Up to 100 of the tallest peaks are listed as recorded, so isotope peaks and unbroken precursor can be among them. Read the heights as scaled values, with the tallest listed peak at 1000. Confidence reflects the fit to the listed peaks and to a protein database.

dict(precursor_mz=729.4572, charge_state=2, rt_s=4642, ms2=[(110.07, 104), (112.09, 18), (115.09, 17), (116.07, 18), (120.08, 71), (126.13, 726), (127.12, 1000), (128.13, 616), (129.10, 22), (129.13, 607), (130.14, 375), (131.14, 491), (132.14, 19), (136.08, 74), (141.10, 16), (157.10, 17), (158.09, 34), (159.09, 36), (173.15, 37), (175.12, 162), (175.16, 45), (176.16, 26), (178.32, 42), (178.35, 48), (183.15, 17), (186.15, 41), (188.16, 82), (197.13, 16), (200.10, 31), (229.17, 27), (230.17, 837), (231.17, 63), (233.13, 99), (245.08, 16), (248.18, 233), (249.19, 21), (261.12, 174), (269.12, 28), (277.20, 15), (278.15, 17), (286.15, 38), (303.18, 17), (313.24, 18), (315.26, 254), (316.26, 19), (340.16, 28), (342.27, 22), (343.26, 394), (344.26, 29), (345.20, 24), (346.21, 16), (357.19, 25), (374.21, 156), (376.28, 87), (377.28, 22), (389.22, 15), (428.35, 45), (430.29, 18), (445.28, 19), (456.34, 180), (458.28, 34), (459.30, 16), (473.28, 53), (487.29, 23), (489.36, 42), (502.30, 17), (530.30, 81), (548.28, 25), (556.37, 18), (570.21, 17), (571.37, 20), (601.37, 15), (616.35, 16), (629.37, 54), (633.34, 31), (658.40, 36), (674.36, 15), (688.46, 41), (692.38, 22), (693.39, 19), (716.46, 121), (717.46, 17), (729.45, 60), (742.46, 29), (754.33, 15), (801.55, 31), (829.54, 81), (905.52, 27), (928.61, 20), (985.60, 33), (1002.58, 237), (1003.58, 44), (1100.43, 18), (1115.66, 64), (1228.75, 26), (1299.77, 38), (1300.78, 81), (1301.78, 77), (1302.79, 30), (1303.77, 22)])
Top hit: (tmt)-LLPYIVGVAQR - 99%
Mods: a TMT 6/10/11-plex tag on the N-terminus
Precursor error: +2.0 ppm
Matched intensity: 75%
Bonds covered: 9 of 10
Protein match: Collagen alpha-3(VI) chain (COL6A3, P12111)
Residues: 415-425
Taxon: Homo sapiens
Neutral mass: 1456.900 Da
Ion assignments: 175.12 [y1], 303.18 [y2], 473.28 [y4], 530.30 [y5], 629.37 [y6], 742.46 [y7], 905.52 [y8], 1002.58 [y9], 1115.66 [y10], 343.26 [b1], 456.34 [b2], 716.46 [b4], 829.54 [b5], 928.61 [b6], 158.09 [y1-NH3], 286.15 [y2-NH3], 357.19 [y3-NH3], 315.26 [a1], 428.35 [a2], 688.46 [a4], 801.55 [a5], 374.21 [int(LPY)], 487.29 [int(LPYI)], 112.09 [immonium R-NH3], 136.08 [immonium Y], 230.17 [cleaved tag], 126.13 [reporter ion], 127.12 [reporter ion], 128.13 [reporter ion], 129.13 [reporter ion], 130.14 [reporter ion], 131.14 [reporter ion], 132.14 [reporter ion 13C], 231.17 [cleaved tag 13C], 316.26 [a1 13C], 344.26 [b1 13C], 717.46 [b4 13C], 1003.58 [y9 13C]

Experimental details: The sample originates from Homo sapiens. Conditions of this sample: material: lower extremity artery. Proteolysis: trypsin. Instrument used: TripleTOF 5600. Fragmentation used: HCD.